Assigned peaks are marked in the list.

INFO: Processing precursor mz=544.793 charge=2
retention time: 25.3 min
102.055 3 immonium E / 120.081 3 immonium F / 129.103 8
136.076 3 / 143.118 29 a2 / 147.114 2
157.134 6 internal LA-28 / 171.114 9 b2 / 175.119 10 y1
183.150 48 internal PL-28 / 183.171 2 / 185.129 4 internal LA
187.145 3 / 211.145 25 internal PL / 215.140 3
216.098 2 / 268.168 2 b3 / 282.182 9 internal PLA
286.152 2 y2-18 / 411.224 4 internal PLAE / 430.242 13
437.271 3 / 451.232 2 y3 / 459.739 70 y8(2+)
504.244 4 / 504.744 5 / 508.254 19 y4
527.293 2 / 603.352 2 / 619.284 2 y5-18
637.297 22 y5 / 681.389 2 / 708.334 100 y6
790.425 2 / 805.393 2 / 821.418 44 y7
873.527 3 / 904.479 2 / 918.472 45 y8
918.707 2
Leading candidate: AVPLAEGFER
Certainty: almost certain, 99%
Modifications: none; Calculated monoisotopic mass: 1087.5662 Da; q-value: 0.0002; Protein match: Malate/lactate/ureidoglycolate dehydrogenase, LDH2 family (SAMN02745219_00780, A0A1M6CWV7); Location: 294-303; Measured neutral mass: 1087.571 Da

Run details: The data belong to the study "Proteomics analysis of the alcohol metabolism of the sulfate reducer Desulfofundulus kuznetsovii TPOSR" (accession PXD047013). Sample source (organism): Desulfofundulus sp. TPOSR. The peptides come from proteins digested with trypsin. The spectra come from Orbitrap Exploris 480, and fragmentation was by HCD.